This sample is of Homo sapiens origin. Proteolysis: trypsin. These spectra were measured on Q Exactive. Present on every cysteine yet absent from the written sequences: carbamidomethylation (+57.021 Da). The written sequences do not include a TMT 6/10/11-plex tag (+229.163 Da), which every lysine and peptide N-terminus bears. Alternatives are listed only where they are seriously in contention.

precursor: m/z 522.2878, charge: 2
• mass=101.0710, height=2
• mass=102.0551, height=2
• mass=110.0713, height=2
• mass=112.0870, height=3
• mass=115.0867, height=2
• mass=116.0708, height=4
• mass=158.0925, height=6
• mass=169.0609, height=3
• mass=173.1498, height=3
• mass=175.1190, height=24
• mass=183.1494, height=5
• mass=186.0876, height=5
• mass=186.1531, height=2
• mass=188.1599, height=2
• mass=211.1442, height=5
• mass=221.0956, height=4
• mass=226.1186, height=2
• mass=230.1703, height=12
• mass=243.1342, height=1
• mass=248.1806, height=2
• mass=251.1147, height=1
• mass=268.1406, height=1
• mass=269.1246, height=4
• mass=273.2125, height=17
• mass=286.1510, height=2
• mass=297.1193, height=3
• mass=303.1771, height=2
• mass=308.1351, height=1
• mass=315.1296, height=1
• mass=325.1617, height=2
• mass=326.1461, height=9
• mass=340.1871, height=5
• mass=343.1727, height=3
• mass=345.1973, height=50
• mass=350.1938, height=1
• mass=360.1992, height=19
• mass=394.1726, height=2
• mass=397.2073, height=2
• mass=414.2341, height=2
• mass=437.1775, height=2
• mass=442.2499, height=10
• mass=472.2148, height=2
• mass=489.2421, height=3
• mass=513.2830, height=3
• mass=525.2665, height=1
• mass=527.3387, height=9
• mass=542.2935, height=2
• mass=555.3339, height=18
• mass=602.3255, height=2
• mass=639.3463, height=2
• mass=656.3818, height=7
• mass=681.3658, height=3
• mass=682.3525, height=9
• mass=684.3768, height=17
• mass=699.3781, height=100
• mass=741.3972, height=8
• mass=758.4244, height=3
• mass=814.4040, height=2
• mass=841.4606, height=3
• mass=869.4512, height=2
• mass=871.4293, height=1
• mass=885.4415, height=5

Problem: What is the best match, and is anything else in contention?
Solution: DPLEGQR (confidence 0.99)

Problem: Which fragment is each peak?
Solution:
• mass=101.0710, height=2 imm(Q)
• mass=102.0551, height=2 imm(E)
• mass=110.0713, height=2 unassigned
• mass=112.0870, height=3 imm(R-NH3)
• mass=115.0867, height=2 unassigned
• mass=116.0708, height=4 unassigned
• mass=158.0925, height=6 y1-NH3
• mass=169.0609, height=3 unassigned
• mass=173.1498, height=3 unassigned
• mass=175.1190, height=24 y1
• mass=183.1494, height=5 internal PL-CO
• mass=186.0876, height=5 internal GQ
• mass=186.1531, height=2 unassigned
• mass=188.1599, height=2 unassigned
• mass=211.1442, height=5 internal PL
• mass=221.0956, height=4 unassigned
• mass=226.1186, height=2 unassigned
• mass=230.1703, height=12 tag ion
• mass=243.1342, height=1 internal LE
• mass=248.1806, height=2 unassigned
• mass=251.1147, height=1 unassigned
• mass=268.1406, height=1 unassigned
• mass=269.1246, height=4 unassigned
• mass=273.2125, height=17 unassigned
• mass=286.1510, height=2 y2-NH3
• mass=297.1193, height=3 internal EGQ-H2O
• mass=303.1771, height=2 y2
• mass=308.1351, height=1 unassigned
• mass=315.1296, height=1 internal EGQ
• mass=325.1617, height=2 unassigned
• mass=326.1461, height=9 unassigned
• mass=340.1871, height=5 internal PLE
• mass=343.1727, height=3 y3-NH3
• mass=345.1973, height=50 b1
• mass=350.1938, height=1 y6++
• mass=360.1992, height=19 y3
• mass=394.1726, height=2 unassigned
• mass=397.2073, height=2 internal PLEG
• mass=414.2341, height=2 unassigned
• mass=437.1775, height=2 unassigned
• mass=442.2499, height=10 b2
• mass=472.2148, height=2 y4-NH3
• mass=489.2421, height=3 y4
• mass=513.2830, height=3 precursor-H2O++
• mass=525.2665, height=1 internal PLEGQ
• mass=527.3387, height=9 a3
• mass=542.2935, height=2 unassigned
• mass=555.3339, height=18 b3
• mass=602.3255, height=2 y5
• mass=639.3463, height=2 unassigned
• mass=656.3818, height=7 a4
• mass=681.3658, height=3 y6-H2O
• mass=682.3525, height=9 y6-NH3
• mass=684.3768, height=17 b4
• mass=699.3781, height=100 y6
• mass=741.3972, height=8 b5
• mass=758.4244, height=3 unassigned
• mass=814.4040, height=2 unassigned
• mass=841.4606, height=3 a6
• mass=869.4512, height=2 b6
• mass=871.4293, height=1 unassigned
• mass=885.4415, height=5 unassigned

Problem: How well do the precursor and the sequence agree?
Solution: theoretical_mz=522.2878; error=0.0 ppm.

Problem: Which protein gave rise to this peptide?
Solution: AH receptor-interacting protein (AIP, O00170), residues 113 to 119.